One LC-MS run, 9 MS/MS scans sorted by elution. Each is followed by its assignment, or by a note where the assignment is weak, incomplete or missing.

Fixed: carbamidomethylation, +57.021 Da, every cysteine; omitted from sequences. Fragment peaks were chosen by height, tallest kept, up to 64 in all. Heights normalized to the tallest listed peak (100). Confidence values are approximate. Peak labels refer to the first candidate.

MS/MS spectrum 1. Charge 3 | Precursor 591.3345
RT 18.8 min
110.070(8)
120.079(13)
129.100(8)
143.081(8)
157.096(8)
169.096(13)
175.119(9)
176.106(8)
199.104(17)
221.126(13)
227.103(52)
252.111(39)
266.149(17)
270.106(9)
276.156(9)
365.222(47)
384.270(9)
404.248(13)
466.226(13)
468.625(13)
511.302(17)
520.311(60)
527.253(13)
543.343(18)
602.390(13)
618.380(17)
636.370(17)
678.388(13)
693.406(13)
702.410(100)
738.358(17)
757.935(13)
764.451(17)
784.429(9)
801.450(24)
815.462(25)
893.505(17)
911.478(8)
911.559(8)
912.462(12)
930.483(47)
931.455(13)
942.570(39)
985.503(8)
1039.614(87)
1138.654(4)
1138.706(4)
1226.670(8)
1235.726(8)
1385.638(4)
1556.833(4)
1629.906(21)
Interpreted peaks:
276.16,y(2) +EK
404.25,y(3) +K
602.39,y(5) +VV
942.57,y(8) +PKD
1039.61,y(9) +P
520.31,y(9)++
1235.73,y(11) +PV
618.38,y(11)++
702.41,y(13)++ +PA
1629.91,y(15) +PE
815.46,y(15)++
143.08,b(2) +AA
466.23,b(5) +PEP
511.30,y(9)-H2O++
693.41,y(13)-H2O++
757.94,y(14)-H2O++
169.10,int(AP)
227.10,int(PE)
266.15,int(PAP)
636.37,int(PPKDVV)
Putative peptide: AAPEPAPVPPKDVVKEK
Assignment confidence: very strong, 99%
Modified residues: none; Calculated mass: 1770.9880 Da; Precursor error: -3.6 ppm; Intensity explained: 55%; Bonds covered: 9 of 16; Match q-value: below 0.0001; Neutral mass: 1770.982 Da

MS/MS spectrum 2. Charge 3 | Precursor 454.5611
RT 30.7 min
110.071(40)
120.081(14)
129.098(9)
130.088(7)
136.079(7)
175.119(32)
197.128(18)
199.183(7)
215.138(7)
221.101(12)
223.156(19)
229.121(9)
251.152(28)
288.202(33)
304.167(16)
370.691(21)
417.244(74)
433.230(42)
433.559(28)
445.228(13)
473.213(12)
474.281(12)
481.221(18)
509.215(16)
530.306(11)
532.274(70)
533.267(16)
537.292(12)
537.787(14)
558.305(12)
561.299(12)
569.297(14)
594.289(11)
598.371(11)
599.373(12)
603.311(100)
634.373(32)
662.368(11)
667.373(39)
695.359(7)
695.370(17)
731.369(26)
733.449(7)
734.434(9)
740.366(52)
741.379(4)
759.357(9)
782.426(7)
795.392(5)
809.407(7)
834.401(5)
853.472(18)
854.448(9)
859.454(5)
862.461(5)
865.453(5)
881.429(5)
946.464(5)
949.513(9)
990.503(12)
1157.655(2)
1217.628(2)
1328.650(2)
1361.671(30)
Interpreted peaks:
175.12,y(1) +R
304.17,y(2) +E
417.24,y(3) +L
532.27,y(4) +D
603.31,y(5) +A
740.37,y(6) +H
370.69,y(6)++
990.50,y(8) +HL
509.22,b(4)
759.36,b(6) +LH
473.21,b(8)++ +AD
594.29,b(10)++ +LE
558.31,b(5)-CH4SO
695.36,b(6)-CH4SO
881.43,b(8)-CH4SO
197.13,a(2)
481.22,a(4)
731.37,a(6)
1361.67,precursor
223.16,int(HL-CO)
251.15,int(HL)
110.07,Imm-H
Putative peptide: (-17.03)-QLM(+15.99)HLHADLER
Assignment confidence: very strong, 99%
Modified residues: cyclisation to pyroglutamate on the N-terminus and oxidation on M3; Calculated mass: 1360.6558 Da; Precursor error: +4.2 ppm; Intensity explained: 55%; Bonds covered: 8 of 10; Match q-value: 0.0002; Neutral mass: 1360.661 Da

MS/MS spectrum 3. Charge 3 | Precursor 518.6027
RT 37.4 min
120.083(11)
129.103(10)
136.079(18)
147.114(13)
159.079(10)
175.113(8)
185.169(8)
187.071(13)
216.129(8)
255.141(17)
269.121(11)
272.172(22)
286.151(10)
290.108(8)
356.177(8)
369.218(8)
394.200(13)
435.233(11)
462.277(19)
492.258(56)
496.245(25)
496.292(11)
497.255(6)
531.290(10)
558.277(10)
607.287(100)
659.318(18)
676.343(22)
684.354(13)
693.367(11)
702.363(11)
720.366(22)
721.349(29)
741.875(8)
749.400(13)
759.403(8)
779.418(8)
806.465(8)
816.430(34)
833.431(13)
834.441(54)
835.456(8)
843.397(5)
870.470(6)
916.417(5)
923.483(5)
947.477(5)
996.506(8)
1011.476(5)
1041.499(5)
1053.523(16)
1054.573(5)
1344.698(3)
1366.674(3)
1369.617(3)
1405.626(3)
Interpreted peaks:
272.17,y(2) +PR
435.23,y(3) +Y
492.26,y(4) +G
607.29,y(5) +D
720.37,y(6) +I
996.51,y(8) +YL
1053.52,y(9) +G
741.88,y(13)++
187.07,b(2) +AD
721.35,b(7)
834.44,b(8) +L
255.14,y(2)-NH3
702.36,y(6)-H2O
816.43,b(8)-H2O
159.08,a(2)
Putative peptide: ADVSKGYLIDGYPR
Assignment confidence: very strong, 99%
Modified residues: none; Calculated mass: 1552.7886 Da; Precursor error: -1.5 ppm; Intensity explained: 51%; Bonds covered: 10 of 13; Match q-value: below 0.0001; Neutral mass: 1552.786 Da

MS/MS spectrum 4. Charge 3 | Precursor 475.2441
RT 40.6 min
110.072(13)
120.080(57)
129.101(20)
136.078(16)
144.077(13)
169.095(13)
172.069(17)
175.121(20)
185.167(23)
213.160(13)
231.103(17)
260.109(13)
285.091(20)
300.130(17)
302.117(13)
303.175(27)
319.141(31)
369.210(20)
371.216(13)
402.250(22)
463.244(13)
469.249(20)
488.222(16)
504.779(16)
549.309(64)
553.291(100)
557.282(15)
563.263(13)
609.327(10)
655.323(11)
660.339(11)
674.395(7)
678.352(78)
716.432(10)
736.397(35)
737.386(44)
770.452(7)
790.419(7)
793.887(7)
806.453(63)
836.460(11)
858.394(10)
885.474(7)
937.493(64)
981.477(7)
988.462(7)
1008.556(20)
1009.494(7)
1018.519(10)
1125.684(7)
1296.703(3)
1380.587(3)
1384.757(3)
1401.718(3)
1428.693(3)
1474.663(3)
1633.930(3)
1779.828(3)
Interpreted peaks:
175.12,y(1) +R
303.18,y(2) +Q
402.25,y(3) +V
549.31,y(4) +F
678.35,y(5) +E
806.45,y(6) +K
937.49,y(7) +M
469.25,y(7)++
553.29,y(9)++ +PA
172.07,b(2) +NG
319.14,b(3) +F
660.34,y(5)-H2O
302.12,b(3)-NH3
858.39,b(8)-NH3
144.08,a(2)
169.10,int(PA)
120.08,Imm-F
Putative peptide: NGFPAMKEFVQR
Assignment confidence: very strong, 99%
Modified residues: none; Calculated mass: 1422.7078 Da; Precursor error: +1.9 ppm; Intensity explained: 56%; Bonds covered: 9 of 11; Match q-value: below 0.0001; Neutral mass: 1422.710 Da

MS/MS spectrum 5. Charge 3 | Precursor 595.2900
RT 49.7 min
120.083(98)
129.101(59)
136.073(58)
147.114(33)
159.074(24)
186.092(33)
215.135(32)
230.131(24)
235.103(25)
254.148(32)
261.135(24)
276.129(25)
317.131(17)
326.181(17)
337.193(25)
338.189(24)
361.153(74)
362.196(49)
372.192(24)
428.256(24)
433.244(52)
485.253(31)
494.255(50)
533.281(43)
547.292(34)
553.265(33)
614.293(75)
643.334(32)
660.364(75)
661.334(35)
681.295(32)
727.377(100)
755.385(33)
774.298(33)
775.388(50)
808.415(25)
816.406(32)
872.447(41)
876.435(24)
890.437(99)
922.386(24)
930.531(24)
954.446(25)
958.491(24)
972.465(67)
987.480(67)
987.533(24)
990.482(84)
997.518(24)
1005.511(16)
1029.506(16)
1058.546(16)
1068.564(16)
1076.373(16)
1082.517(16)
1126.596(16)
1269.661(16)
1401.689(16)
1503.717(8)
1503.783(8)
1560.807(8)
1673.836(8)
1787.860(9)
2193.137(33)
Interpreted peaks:
147.11,y(1) +K
362.20,y(4) +GTG
433.24,y(5) +A
660.36,y(7) +LN
775.39,y(8) +D
876.44,y(9) +T
990.48,y(10) +N
681.30,b(6)
129.10,y(1)-H2O
643.33,y(7)-NH3
972.47,y(10)-H2O
120.08,Imm-F
136.07,Imm-Y
Putative peptide: ANGYQFINTDLNAGTGK
Assignment confidence: very strong, 99%
Modified residues: none; Calculated mass: 1782.8537 Da; Precursor error: -3.1 ppm; Intensity explained: 32%; Bonds covered: 8 of 16; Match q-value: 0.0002; Source protein: Uncharacterized protein LOC109053368 (LOC109053368, A0A9Q9V020); Location: 24-40; Neutral mass: 1782.848 Da

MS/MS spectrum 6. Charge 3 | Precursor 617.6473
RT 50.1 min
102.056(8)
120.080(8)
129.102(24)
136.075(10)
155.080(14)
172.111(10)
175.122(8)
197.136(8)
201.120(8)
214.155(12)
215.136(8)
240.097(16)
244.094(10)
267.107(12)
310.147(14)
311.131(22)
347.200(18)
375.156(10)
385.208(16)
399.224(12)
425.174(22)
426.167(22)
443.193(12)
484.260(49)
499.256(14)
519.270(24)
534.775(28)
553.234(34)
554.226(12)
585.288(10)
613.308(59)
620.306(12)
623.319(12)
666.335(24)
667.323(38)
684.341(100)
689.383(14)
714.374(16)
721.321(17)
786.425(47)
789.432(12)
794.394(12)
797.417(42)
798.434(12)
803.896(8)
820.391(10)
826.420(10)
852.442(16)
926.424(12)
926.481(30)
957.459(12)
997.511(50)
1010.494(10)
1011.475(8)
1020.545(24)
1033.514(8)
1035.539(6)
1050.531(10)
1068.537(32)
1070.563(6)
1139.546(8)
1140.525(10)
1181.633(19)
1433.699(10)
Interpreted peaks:
175.12,y(1) +R
666.34,y(5)
1068.54,y(9)
534.78,y(9)++
803.90,y(13)++
852.44,y(14)++ +P
684.34,b(5)
1050.53,y(9)-H2O
120.08,Imm-F
136.08,Imm-Y
Putative peptide: FPYLYVIASMMFNVR
Assignment confidence: strong, 90%
Modified residues: none; Calculated mass: 1849.9259 Da; Precursor error: -3.2 ppm; Intensity explained: 21%; Bonds covered: 6 of 14; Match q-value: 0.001; Neutral mass: 1849.920 Da

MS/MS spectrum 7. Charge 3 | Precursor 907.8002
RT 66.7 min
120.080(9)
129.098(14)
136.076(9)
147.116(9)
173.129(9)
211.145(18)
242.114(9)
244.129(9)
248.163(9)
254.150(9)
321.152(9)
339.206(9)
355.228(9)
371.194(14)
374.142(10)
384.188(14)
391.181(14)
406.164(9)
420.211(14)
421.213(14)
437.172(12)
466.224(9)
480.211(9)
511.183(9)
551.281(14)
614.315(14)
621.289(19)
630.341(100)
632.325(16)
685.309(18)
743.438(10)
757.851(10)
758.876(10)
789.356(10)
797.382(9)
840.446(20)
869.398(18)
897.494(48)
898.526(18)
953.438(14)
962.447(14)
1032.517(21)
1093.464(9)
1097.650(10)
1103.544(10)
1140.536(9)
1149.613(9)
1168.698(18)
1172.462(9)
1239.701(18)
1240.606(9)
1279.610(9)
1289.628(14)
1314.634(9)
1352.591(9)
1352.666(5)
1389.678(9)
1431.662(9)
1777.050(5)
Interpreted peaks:
147.12,y(1) +K
248.16,y(2) +T
420.21,y(4) +GD
630.34,y(6) +PL
743.44,y(7) +I
897.49,y(9) +GP
1239.70,y(13)
614.32,b(6)
1352.59,b(13)-NH3
244.13,int(AAT)
254.15,int(VGP)
Putative peptide: IGNSLENNGNNNQLAATVGPIPLGDTK
Assignment confidence: strong, 90%
Modified residues: none; Calculated mass: 2720.3729 Da; Precursor error: +2.1 ppm; Intensity explained: 31%; Bonds covered: 8 of 26; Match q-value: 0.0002; Neutral mass: 2720.379 Da

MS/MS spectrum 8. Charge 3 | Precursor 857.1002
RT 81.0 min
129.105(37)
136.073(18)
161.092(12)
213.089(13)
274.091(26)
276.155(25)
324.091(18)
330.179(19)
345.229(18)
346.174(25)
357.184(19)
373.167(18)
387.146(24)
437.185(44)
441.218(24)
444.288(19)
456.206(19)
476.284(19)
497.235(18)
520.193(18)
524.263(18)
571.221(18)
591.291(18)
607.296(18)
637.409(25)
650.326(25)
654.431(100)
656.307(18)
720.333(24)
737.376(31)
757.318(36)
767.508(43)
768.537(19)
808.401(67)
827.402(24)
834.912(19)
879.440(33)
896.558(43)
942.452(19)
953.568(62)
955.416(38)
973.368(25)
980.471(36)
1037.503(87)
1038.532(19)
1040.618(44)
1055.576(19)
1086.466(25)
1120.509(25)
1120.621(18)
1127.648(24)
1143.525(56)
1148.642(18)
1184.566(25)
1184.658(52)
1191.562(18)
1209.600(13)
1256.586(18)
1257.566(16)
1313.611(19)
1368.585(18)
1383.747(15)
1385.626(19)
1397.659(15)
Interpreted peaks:
345.23,y(3) +GIR
444.29,y(4) +V
654.43,y(6) +PL
767.51,y(7) +L
896.56,y(8) +E
953.57,y(9) +G
1040.62,y(10) +S
1127.65,y(11) +S
1184.66,y(12) +G
757.32,b(7)
1086.47,b(10) +SEL
1143.53,b(11) +G
1256.59,b(12) +L
1385.63,b(13) +E
637.41,y(6)-NH3
1368.59,b(13)-NH3
Putative peptide: NSFGHDVSELGLEGSSGELPLVGIR
Assignment confidence: very strong, 99%
Modified residues: none; Calculated mass: 2568.2820 Da; Precursor error: -1.3 ppm; Intensity explained: 34%; Bonds covered: 13 of 24; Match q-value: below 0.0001; Source protein: Protein disulfide-isomerase (LOC109050698, A0A8C1IGN7); Location: 310-334; Neutral mass: 2568.279 Da

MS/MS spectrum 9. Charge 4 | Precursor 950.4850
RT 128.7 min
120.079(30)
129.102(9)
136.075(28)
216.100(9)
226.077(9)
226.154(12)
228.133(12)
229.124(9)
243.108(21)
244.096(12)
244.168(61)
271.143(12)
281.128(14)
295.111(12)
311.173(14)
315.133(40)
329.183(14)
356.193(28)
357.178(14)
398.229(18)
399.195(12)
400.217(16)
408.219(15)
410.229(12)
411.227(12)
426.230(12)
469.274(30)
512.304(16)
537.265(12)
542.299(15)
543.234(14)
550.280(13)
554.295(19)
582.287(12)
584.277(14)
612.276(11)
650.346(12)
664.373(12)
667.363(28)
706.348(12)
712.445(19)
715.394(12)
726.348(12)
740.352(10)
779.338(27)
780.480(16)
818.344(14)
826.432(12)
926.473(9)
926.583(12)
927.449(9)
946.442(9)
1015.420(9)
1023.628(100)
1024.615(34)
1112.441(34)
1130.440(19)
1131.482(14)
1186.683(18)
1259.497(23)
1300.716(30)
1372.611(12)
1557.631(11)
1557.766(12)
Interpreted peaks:
244.17,y(2) +PK
712.45,y(6)
926.58,y(8) +TI
1023.63,y(9) +P
512.30,y(9)++
1186.68,y(10) +Y
1300.72,y(11) +N
315.13,b(4)
543.23,b(6) +ID
818.34,b(9) +SMG
1112.44,b(11) +FM(+15.99)
1259.50,b(12) +F
1372.61,b(13) +L
129.10,y(1)-H2O
612.28,b(7)-H2O
244.10,int(GAD)
311.17,int(LTN-H2O)
329.18,int(LTN)
357.18,int(GADI)
554.30,int(PTINQ)
120.08,Imm-F
136.08,Imm-Y
Putative peptide: AGADIDSMGFM(+15.99)FLNAVQSTVLTNVNYPTINQLIPK
Assignment confidence: moderate, 80%
Other candidates: AGADIDSM(+15.99)GFMFLNAVQSTVLTNVNYPTINQLIPK - very weak, 10%
The peaks do not settle the modification site.
Neutral mass: 3797.911 Da

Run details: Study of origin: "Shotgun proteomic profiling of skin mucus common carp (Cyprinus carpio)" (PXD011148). Taxon: Cyprinus carpio. The study examines how common carp skin mucus proteins change after exposure to the ciliate parasite Ichthyophthirius multifiliis. Fish were exposed by cohabitation with naturally infected gourami, and their skin mucus was sampled at 1 and 9 days post-exposure, alongside non-exposed controls (3 fish per group). The sample: material: skin mucus; treatment: non-exposed control; group: non-exposed control. The proteins underwent trypsin digestion. What were the spectra measured on? TripleTOF 5600.